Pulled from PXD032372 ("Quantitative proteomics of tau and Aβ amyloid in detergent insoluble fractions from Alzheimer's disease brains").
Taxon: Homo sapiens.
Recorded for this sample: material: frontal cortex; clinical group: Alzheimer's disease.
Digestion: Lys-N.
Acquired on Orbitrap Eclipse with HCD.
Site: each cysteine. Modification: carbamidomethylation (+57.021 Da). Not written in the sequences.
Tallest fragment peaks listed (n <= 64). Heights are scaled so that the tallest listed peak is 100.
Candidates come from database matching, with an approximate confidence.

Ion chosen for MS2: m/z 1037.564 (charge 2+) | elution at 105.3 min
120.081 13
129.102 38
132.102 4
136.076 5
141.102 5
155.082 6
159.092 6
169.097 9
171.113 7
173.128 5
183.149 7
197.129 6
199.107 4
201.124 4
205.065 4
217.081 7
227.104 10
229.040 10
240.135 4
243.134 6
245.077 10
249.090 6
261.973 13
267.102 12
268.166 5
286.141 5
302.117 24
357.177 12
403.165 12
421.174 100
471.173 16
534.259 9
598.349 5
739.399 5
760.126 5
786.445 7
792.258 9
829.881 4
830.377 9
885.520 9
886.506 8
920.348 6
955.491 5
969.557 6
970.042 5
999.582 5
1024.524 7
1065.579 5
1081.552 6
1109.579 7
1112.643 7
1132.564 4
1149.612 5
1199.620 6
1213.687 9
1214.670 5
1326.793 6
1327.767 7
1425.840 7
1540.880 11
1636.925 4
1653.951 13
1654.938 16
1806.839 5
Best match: KIFSPNVVNLTLVDLPGM[Oxidation]T
Confidence in the match: near certain
Calculated mass: 2073.1180 Da; Explained intensity: 46%; Bonds covered: 10 of 18; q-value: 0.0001; Precursor neutral mass: 2073.113 Da; Stretches of unproven order: K1-V7, P16-G17, M18-T19
Peaks accounted for: y4 = 421.174, int(PGM[Oxidation]) = 302.117, imm(F) = 120.081, b15 = 1653.951, y2 = 267.102, y4-CH4SO = 357.177, y4-H2O = 403.165, b14 = 1540.880, b8 = 885.520, b11 = 1213.687, y5 = 534.259, b10 = 1112.643, b7 = 786.445, b13 = 1425.840, b12 = 1326.793, y2-H2O = 249.090, b9 = 999.582, int(LPG) = 268.166, b11-H2O(2+) = 598.349, b15-NH3 = 1636.925